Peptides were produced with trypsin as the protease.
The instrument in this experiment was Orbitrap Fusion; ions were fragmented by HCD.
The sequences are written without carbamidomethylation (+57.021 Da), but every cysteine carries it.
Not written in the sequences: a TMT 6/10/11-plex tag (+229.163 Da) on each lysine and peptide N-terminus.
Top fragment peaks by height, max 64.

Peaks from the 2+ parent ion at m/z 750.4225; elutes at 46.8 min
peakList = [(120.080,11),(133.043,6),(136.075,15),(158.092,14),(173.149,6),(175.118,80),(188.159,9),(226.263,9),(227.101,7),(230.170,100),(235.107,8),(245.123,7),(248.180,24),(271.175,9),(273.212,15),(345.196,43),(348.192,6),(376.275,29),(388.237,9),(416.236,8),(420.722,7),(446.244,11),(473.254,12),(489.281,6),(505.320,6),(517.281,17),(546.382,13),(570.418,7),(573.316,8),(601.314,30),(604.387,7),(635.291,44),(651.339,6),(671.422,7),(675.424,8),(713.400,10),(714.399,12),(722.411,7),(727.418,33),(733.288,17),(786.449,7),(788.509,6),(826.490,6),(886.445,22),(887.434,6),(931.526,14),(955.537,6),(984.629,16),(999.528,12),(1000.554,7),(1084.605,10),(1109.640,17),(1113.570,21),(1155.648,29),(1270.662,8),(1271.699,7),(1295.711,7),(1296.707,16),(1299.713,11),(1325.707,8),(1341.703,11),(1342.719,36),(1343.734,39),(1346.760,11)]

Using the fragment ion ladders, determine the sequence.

The precursor, m/z 750.4225 with charge state 2+, has neutral mass 1498.830 Da.

Beginning at water plus a proton (19.018), read the y ions from the C-terminus:
y1 175.118: +156.100 = R
y ion 671.422: +496.304 = residues left unassigned
y ion 786.449: +115.027 = possibly D
y ion 1084.605: +298.156 = residues left unassigned
y ion 1155.648: +71.043 = A
Step from the final y ion to the whole peptide (MH+): 344.19 = D with the terminal +229.16

b ions, from the N-terminus, starting at a proton (1.007):
b1 345.196: +344.189 = D with the terminal +229.16
b2 416.236: +71.040 = A
b3 473.254: +57.018 = G
b4 601.314: +128.060 = Q
b5 714.399: +113.085 = L/I
b7 886.445: +172.046 = possibly D + G (order not shown)
b8 999.528: +113.083 = L/I
b9 1113.570: +114.042 = N
b11 1325.707: +212.137 = possibly L/I + V (order not shown)
From the last b ion to the whole peptide (MH+ - H2O): 156.12 = R

Across the two ladders, b 886.445 to the complement of y 671.422: 57.02 = G

These steps get as far as DAGQL[115.027]GLN[212.137]R, leaving the gaps open. L is written for L/I.

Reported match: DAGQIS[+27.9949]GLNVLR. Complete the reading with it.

115.027: S[+27.9949], 115.027 by calculation
212.137: VL, 212.152 by calculation
Calculated mass 1498.831 Da; observed 1498.830 Da.

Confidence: fairly confident
Identified fragments: y1-NH3 (158.092); y1 (175.118); intact tag (230.170); y2-NH3 (271.175); b1 (345.196); a2 (388.237); b2 (416.236); b3 (473.254); a4 (573.316); b4 (601.314); y6 (671.422); b5 (714.399); y7 (786.449); b7 (886.445); b8 (999.528); y10 (1084.605); b9 (1113.570); y11 (1155.648); b11 (1325.707)